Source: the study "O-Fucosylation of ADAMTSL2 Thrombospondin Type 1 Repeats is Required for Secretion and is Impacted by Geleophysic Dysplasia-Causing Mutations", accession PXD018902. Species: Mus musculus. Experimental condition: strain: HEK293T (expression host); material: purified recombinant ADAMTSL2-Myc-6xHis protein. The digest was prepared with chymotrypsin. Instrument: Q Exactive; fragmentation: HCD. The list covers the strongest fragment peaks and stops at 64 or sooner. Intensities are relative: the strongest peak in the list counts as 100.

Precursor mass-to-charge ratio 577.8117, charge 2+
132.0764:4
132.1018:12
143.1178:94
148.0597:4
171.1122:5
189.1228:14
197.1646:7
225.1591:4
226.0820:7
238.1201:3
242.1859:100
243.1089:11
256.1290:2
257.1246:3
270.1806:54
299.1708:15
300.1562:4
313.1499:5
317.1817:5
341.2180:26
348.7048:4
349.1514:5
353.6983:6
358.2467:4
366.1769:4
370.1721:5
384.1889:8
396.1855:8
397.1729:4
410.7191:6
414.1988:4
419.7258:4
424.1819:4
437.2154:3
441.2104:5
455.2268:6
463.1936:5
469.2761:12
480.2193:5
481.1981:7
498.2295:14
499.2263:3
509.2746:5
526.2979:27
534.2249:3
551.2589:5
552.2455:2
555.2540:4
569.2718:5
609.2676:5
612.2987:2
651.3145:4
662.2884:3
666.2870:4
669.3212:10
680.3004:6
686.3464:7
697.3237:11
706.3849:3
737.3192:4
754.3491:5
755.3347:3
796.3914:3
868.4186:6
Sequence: [Carbamidomethyl]-IVAQGPTNQGL (confidence 90%)
Modified residues: carbamidomethylation on the N-terminus
Calculated mass: 1153.6091 Da
Error: -0.3 ppm
Bond coverage: 8 of 10
Source protein: ADAMTS-like protein 2 (Adamtsl2, Q7TSK7)
Taxon: Mus musculus
Peak labels: [(132.1018, "y1"), (143.1178, "a1"), (171.1122, "b1"), (189.1228, "y2"), (238.1201, "internal GPT-H2O"), (242.1859, "a2"), (243.1089, "internal NQ"), (256.1290, "internal GPT"), (257.1246, "internal AQG"), (270.1806, "b2"), (299.1708, "y3-H2O"), (300.1562, "y3-NH3"), (313.1499, "internal PTN"), (317.1817, "y3"), (341.2180, "b3"), (370.1721, "internal GPTN"), (384.1889, "internal QGPT"), (414.1988, "y4-NH3"), (441.2104, "internal PTNQ"), (469.2761, "b4"), (498.2295, "internal PTNQG"), (509.2746, "b5-NH3"), (526.2979, "b5"), (612.2987, "y6-NH3"), (669.3212, "y7-NH3"), (686.3464, "y7"), (706.3849, "b7-H2O"), (796.3914, "y8-H2O"), (868.4186, "y9-NH3")]